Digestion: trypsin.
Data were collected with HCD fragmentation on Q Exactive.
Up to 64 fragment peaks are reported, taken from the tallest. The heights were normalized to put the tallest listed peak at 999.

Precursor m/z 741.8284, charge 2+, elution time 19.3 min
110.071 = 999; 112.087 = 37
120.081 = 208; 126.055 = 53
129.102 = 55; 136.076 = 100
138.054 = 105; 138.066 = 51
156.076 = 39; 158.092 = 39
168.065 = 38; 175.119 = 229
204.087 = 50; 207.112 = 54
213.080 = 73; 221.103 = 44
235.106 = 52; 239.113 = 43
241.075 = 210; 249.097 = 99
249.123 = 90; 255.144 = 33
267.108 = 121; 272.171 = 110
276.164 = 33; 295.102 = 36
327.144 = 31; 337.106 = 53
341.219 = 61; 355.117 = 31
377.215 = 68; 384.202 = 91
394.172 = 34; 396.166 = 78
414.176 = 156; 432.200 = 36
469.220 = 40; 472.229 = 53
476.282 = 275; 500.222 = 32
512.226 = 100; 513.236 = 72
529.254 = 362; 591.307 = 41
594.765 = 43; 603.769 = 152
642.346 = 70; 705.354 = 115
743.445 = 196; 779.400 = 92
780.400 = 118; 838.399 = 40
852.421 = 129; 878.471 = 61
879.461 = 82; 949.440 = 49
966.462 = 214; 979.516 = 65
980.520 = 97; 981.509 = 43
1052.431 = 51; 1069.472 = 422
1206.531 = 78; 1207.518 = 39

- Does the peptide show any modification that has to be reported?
  Modifications to report: none.

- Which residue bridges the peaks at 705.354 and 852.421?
  The peaks are 147.067 apart, matching phenylalanine (F) with residue mass 147.068.

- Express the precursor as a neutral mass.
  1481.642 Da; that is (m/z − 1.00728) times 2.

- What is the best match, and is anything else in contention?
  FEHCNFNDVTTR
Posterior probability: 99%

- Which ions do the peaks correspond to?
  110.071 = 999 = imm(H); 112.087 = 37 = imm(R-NH3)
120.081 = 208 = imm(F); 126.055 = 53 = unknown
129.102 = 55 = unknown; 136.076 = 100 = unknown
138.054 = 105 = unknown; 138.066 = 51 = unknown
156.076 = 39 = unknown; 158.092 = 39 = y(1)-NH3
168.065 = 38 = unknown; 175.119 = 229 = y(1)
204.087 = 50 = unknown; 207.112 = 54 = unknown
213.080 = 73 = internal HC-CO; 221.103 = 44 = unknown
235.106 = 52 = unknown; 239.113 = 43 = internal EH-CO
241.075 = 210 = internal HC; 249.097 = 99 = internal EH-H2O
249.123 = 90 = a(2); 255.144 = 33 = unknown
267.108 = 121 = internal EH; 272.171 = 110 = unknown
276.164 = 33 = y(2); 295.102 = 36 = unknown
327.144 = 31 = unknown; 337.106 = 53 = unknown
341.219 = 61 = unknown; 355.117 = 31 = internal HCN
377.215 = 68 = y(3); 384.202 = 91 = unknown
394.172 = 34 = unknown; 396.166 = 78 = b(3)-H2O
414.176 = 156 = b(3); 432.200 = 36 = unknown
469.220 = 40 = unknown; 472.229 = 53 = unknown
476.282 = 275 = y(4); 500.222 = 32 = unknown
512.226 = 100 = unknown; 513.236 = 72 = unknown
529.254 = 362 = unknown; 591.307 = 41 = y(5)
594.765 = 43 = y(10)-H2O²⁺; 603.769 = 152 = y(10)²⁺
642.346 = 70 = unknown; 705.354 = 115 = y(6)
743.445 = 196 = unknown; 779.400 = 92 = unknown
780.400 = 118 = unknown; 838.399 = 40 = unknown
852.421 = 129 = y(7); 878.471 = 61 = unknown
879.461 = 82 = unknown; 949.440 = 49 = y(8)-NH3
966.462 = 214 = y(8); 979.516 = 65 = unknown
980.520 = 97 = unknown; 981.509 = 43 = unknown
1052.431 = 51 = unknown; 1069.472 = 422 = y(9)
1206.531 = 78 = y(10); 1207.518 = 39 = unknown

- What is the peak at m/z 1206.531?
  The peak at m/z 1206.531 is y(10): the last 10 residues (HCNFNDVTTR), charge 1+.